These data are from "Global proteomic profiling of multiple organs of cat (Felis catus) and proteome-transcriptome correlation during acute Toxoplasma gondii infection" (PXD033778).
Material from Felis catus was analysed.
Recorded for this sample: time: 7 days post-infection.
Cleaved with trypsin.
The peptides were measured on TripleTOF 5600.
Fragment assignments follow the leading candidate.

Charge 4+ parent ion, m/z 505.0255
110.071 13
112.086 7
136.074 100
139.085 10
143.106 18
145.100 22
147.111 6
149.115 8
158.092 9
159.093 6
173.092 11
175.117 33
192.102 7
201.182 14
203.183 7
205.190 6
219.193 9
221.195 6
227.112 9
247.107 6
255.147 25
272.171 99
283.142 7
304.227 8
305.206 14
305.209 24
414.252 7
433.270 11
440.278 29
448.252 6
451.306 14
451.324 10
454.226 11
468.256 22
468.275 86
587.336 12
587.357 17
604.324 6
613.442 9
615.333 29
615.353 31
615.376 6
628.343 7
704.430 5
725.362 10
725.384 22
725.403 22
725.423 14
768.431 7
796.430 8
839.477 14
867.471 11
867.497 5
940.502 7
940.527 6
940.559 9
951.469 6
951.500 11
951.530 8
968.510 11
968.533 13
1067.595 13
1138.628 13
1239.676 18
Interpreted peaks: 175.117 is y1 +R | 272.171 is y2 +P | 628.343 is y6 | 725.403 is y7 +P | 968.533 is y9 +SR | 1067.595 is y10 +V | 1138.628 is y11 +A | 1239.676 is y12 +T | 468.256 is y13³⁺ +Y | 468.275 is b1 +(+304.21)-Y | 615.353 is b2 +F | 158.092 is y1-NH3 | 255.147 is y2-NH3 | 192.102 is y3-H2O²⁺ | 951.500 is y9-NH3 | 440.278 is a1 | 587.357 is a2 | 173.092 is int(TA) | 454.226 is int(PGLGE) | 112.086 is R-NH3 immonium | 136.074 is Y immonium
Candidate: (+304.21)-YFYTAVSRPGLGEPR, 99%
Elemental formula: C86[13C]7H141N24[15N]O25
Monoisotopic mass: 2016.0736 Da
Explained intensity: 56%
Cleavages seen: 10 of 14
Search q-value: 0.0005
Order not fixed by the main ion series: S7-R8, G10-E13